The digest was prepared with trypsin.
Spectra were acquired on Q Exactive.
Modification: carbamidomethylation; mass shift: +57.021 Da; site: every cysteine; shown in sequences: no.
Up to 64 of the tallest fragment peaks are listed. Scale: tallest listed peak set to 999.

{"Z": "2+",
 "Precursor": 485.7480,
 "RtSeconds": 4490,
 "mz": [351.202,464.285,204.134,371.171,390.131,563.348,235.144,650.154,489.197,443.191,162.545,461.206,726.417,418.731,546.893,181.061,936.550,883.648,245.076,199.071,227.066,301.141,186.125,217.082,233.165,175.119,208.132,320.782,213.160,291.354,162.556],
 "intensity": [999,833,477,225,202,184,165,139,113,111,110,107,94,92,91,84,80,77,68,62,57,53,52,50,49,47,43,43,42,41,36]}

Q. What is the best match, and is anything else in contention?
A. EDYVIFGK 99%

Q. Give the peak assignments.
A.
m/z 186.125: y2-H2O
m/z 204.134: y2
m/z 213.160: int(VI)
m/z 217.082: a2
m/z 227.066: b2-H2O
m/z 245.076: b2
m/z 351.202: y3
m/z 390.131: b3-H2O
m/z 464.285: y4
m/z 489.197: b4-H2O
m/z 563.348: y5
m/z 726.417: y6